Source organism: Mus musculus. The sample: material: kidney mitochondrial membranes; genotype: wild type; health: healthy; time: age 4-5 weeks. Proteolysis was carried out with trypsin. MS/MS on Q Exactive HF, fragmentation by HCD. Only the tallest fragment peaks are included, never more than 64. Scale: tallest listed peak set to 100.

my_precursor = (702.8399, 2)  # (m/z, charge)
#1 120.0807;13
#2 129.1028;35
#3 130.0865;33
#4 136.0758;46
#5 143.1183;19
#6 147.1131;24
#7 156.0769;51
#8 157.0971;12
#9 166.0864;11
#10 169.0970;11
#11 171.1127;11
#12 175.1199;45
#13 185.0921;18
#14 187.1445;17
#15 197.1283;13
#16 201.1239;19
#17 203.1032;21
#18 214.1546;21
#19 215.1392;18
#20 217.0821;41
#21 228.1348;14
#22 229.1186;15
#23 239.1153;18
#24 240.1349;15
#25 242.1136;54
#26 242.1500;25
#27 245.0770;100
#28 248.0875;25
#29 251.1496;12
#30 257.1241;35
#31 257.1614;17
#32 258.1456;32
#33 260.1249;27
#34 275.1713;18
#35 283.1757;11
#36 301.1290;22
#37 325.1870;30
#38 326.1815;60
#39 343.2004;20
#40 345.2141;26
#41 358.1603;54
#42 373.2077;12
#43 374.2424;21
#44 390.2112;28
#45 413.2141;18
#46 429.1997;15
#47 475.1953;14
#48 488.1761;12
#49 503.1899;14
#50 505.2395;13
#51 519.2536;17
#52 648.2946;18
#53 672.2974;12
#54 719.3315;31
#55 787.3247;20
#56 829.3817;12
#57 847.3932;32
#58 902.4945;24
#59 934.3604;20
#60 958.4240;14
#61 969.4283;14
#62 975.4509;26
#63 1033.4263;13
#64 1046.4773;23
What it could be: {"SDYHTVNVDVQK": 0.65}
Interpreted peaks:
ion	m/z
y1-H2O	129.1028
y1-NH3	130.0865
imm Y	136.0758
y1	147.1131
y2-H2O	257.1614
y2-NH3	258.1456
y2	275.1713
y3	374.2424
a4	475.1953
b4	503.1899
y8	902.4945